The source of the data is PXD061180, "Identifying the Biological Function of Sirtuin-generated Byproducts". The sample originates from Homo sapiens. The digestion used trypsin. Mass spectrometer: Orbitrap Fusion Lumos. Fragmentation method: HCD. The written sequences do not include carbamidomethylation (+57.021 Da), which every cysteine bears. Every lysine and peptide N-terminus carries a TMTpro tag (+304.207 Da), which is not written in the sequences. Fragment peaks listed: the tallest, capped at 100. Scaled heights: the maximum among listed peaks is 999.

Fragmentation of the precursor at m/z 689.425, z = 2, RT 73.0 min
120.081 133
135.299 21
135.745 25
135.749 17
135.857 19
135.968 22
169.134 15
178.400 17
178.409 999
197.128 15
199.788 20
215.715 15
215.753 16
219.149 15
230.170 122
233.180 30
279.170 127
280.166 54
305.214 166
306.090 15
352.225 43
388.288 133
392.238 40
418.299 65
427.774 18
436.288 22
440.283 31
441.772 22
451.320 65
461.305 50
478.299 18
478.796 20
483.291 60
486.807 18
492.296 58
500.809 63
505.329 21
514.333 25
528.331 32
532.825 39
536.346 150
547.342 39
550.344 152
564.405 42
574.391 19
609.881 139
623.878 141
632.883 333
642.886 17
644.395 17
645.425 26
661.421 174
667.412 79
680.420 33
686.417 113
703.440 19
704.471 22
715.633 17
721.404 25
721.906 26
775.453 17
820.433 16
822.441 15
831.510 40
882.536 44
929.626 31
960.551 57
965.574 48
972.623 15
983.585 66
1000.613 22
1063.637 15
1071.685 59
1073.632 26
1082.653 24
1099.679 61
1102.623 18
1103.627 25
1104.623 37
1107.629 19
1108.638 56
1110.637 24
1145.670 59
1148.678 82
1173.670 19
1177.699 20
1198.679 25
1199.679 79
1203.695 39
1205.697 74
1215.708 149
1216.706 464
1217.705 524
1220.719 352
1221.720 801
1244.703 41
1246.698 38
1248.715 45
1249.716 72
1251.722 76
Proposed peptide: IERPVTVFL
Confidence: 98%
Next best: n/a
Chemical formula: C59[13C]7H109N13[15N]2O16; Share of listed intensity explained: 20%; Taxon: Homo sapiens; Residues whose order the peaks leave open: P4-T6
Fragment matches:
120.081  imm(F)
279.170  y2
305.214  cleaved tag
392.238  b4-NH3^2
418.299  b1
441.772  b5-NH3^2
492.296  b6-NH3^2
500.809  b6^2
547.342  b2
550.344  b7^2
623.878  b8^2
680.420  precursor-H2O^2
686.417  b3-NH3
703.440  b3
831.510  y7
882.536  b5-NH3
960.551  y8
972.623  a6
983.585  b6-NH3
1000.613  b6
1071.685  a7
1082.653  b7-NH3
1099.679  b7